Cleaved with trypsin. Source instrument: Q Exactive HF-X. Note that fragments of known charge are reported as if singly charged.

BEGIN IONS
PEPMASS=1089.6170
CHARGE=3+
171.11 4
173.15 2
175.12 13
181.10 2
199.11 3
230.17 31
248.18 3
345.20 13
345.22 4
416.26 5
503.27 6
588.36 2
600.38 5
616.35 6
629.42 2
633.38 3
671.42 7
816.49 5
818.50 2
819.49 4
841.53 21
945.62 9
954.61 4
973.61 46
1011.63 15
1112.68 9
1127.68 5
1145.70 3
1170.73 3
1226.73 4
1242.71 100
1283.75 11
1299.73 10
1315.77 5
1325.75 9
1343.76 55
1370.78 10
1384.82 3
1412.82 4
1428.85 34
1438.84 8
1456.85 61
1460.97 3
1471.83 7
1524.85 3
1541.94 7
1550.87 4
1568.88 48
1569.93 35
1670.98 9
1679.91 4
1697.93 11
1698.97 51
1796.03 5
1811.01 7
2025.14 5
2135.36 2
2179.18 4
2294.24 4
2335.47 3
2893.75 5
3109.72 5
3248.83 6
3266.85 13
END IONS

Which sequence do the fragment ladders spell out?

Taking the precursor at m/z 1089.6170 with its charge of 3+, we get a neutral mass of 3265.829 Da.

Reading from the C-terminal end, the y series starts at water plus a proton (19.018):
y1 175.12: +156.10 = R
y3 345.22: +170.10 = a gap consistent with A + V, or G + L/I
y4 416.26: +71.04 = A
y6 600.38: +184.12 = a gap consistent with A + L/I
y7 671.42: +71.04 = A
y9 841.53: +170.11 = a gap consistent with A + V, or G + L/I
y10 954.61: +113.08 = L/I
y11 1011.63: +57.02 = G
y12 1112.68: +101.05 = T
y13 1226.73: +114.05 = N
y14 1283.75: +57.02 = G
y15 1370.78: +87.03 = S
y16 1471.83: +101.05 = T
y17 1568.88: +97.05 = P
y18 1697.93: +129.05 = E
y19 1811.01: +113.08 = L/I
y21 2025.14: +214.13 = a gap consistent with L/I + T
y? 2294.24: +269.10 = an open gap
From the final y ion to the full peptide (MH+): 972.60 = an open gap

b series, reading in from the N-terminus, initial value a proton (1.007):
b1 345.20: +344.19 = D with the terminal +229.16
b3 503.27: +158.07 = a gap consistent with A + S, or G + T
b4 616.35: +113.08 = L/I
b5 973.61: +357.26 = K(+229.16)
b7 1127.68: +154.07 = a gap consistent with G + P
b8 1242.71: +115.03 = D
b9 1343.76: +101.05 = T
b10 1456.85: +113.09 = L/I
b11 1569.93: +113.08 = L/I
b12 1698.97: +129.04 = E
b13 1796.03: +97.06 = P

What the steps support is (+229.16)-D[gap 158.07]LK(+229.16)[gap 154.07]DTLLEPTSGNTGL[gap 170.11]A[gap 184.12]A[gap 170.10]R; they leave the rest open. Any L could be I.

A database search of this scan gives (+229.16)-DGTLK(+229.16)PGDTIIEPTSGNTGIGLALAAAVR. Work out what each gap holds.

GT weighs 158.069, for the gap of 158.07.
PG weighs 154.074, for the gap of 154.07.
GL weighs 170.106, for the gap of 170.11.
LA weighs 184.121, for the gap of 184.12.
AV weighs 170.106, for the gap of 170.10.
The whole peptide comes to 3265.829 Da, against 3265.829 measured.

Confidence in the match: very high
Explained peaks:
171.11 internal-GI
175.12 y1
181.10 internal-PT-H2O
199.11 internal-PT
230.17 intact tag
345.20 b1
345.22 y3
416.26 y4
503.27 b3
588.36 a4
600.38 y6
616.35 b4
629.42 internal-GTLK(+229.16)
671.42 y7
841.53 y9
945.62 a5
954.61 y10
973.61 b5
1011.63 y11
1112.68 y12
1127.68 b7
1226.73 y13
1242.71 b8
1283.75 y14
1315.77 a9
1325.75 b9-H2O
1343.76 b9
1370.78 y15
1428.85 a10
1438.84 b10-H2O
1456.85 b10
1471.83 y16
1541.94 a11
1550.87 y17-H2O
1568.88 y17
1569.93 b11
1670.98 a12
1679.91 y18-H2O
1697.93 y18
1698.97 b12
1796.03 b13
1811.01 y19
2025.14 y21
2179.18 y23-H2O
2294.24 y24
3266.85 precursor